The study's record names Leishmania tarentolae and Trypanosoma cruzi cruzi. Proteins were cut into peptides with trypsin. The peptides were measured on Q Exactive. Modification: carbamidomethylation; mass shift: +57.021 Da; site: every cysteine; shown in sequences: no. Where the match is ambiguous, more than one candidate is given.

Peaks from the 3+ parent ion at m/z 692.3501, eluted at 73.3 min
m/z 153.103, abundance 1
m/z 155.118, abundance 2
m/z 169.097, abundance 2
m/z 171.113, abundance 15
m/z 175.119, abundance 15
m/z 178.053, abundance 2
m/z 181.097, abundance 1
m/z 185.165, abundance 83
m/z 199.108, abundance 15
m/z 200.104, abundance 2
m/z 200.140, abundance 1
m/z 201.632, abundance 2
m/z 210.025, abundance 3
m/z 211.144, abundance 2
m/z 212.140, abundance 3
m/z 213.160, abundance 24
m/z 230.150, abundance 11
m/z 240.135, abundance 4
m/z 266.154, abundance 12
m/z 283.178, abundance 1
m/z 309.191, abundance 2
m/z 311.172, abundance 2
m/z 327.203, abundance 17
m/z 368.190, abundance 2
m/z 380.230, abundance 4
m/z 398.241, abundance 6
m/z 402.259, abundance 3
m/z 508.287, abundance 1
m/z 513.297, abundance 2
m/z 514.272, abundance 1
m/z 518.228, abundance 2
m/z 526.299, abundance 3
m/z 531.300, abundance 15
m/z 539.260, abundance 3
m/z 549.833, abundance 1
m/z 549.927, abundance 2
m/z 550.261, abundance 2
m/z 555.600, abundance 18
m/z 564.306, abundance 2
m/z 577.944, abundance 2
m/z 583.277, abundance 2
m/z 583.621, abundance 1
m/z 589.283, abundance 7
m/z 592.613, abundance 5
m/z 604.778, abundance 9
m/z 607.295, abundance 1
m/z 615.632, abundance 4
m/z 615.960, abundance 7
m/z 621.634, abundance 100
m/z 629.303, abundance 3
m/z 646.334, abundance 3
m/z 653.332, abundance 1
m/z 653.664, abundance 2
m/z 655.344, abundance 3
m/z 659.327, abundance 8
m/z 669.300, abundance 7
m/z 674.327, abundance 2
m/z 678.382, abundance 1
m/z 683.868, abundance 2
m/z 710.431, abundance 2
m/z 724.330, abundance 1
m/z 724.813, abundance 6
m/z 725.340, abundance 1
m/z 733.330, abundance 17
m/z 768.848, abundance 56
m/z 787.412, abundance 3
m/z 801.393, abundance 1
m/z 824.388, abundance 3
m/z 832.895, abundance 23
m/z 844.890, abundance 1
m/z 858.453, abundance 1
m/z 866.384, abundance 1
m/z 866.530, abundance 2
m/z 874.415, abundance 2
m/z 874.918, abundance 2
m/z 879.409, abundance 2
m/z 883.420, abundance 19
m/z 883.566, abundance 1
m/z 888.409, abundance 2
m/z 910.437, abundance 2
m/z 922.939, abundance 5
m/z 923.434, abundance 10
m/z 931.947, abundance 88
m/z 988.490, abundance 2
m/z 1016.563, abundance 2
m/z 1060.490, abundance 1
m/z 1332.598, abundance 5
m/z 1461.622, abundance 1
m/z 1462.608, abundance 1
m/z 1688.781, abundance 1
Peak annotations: [(175.119, "y1 +R"), (402.259, "y3 +AR"), (201.632, "y3++"), (531.300, "y4 +E"), (266.154, "y4++"), (646.334, "y5 +D"), (539.260, "y9++"), (604.778, "y10++ +M"), (669.300, "y11++ +E"), (733.330, "y12++ +Q"), (768.848, "y13++ +A"), (832.895, "y14++ +K"), (883.420, "y15++ +T"), (589.283, "y15+++"), (931.947, "y16++ +P"), (621.634, "y16+++"), (988.490, "y17++ +L"), (659.327, "y17+++"), (213.160, "b2 +VL"), (514.272, "y4-NH3"), (629.303, "y5-NH3"), (1060.490, "y9-NH3"), (724.330, "y12-H2O++"), (724.813, "y12-NH3++"), (824.388, "y14-NH3++"), (874.415, "y15-H2O++"), (922.939, "y16-H2O++"), (923.434, "y16-NH3++"), (185.165, "a2"), (171.113, "internal PT-CO"), (181.097, "internal PT-H2O"), (199.108, "internal PT"), (200.104, "internal AQ"), (200.140, "internal KA"), (211.144, "internal LP"), (212.140, "internal TK-H2O"), (230.150, "internal TK"), (309.191, "internal PTK-H2O"), (327.203, "internal PTK"), (398.241, "internal PTKA"), (526.299, "internal PTKAQ"), (655.344, "internal PTKAQE"), (874.918, "y15-H2O++ isotope")]
Peptide: VLPTKAQEMGCTLDEARR (confidence 99%)
Modifications: only the fixed ones | Formula: C85H147N27O29S2 | Precursor error: -0.7 ppm | Intensity explained: 84% | Observed mass: 2074.028 Da | Residues the ladder does not order: G10-L13, A16-R17